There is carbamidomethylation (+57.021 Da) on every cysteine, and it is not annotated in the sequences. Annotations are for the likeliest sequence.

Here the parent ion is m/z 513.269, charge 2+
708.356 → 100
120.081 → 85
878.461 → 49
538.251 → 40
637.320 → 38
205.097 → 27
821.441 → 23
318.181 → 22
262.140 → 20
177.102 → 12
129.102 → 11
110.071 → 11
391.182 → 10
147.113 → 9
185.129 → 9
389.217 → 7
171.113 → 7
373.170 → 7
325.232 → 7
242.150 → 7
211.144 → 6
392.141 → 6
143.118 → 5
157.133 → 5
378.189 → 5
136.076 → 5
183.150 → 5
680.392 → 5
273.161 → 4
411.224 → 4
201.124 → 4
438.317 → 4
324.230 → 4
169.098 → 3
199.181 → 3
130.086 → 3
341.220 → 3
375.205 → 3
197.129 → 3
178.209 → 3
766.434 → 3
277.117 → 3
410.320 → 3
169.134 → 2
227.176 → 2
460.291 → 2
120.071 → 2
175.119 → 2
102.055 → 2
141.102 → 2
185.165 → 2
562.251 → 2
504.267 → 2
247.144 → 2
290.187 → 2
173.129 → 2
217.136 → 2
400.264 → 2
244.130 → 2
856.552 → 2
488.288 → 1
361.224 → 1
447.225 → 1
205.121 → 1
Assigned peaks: 147.113 y1, 262.140 y2, 391.182 y3, 538.251 y4, 637.320 y5, 708.356 y6, 821.441 y7, 411.224 y7^2+, 878.461 y8, 205.097 b2, 318.181 b3, 389.217 b4, 488.288 b5, 129.102 y1-H2O, 130.086 y1-NH3, 244.130 y2-H2O, 373.170 y3-H2O, 177.102 a2, 290.187 a3, 361.224 a4, 460.291 a5, 504.267 parent-H2O^2+, 143.118 internal-GI-CO, 157.133 internal-IA-CO, 171.113 internal-GI, 185.129 internal-IA, 242.150 internal-GIA, 247.144 internal-VF, 277.117 internal-FE, 341.220 internal-GIAV, 392.141 internal-FED, 447.225 internal-AVFE, 102.055 imm E, 120.081 imm F
Sequences that fit: {"FGIAVFEDK": "99%"}
PTMs: none; Elemental formula: C49H72N10O14; Explained intensity: 84%; Cleavages seen: 8 of 8

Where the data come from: For these measurements the instrument was Orbitrap Fusion ETD and fragmentation was done by HCD. The peptides are synthetic standards.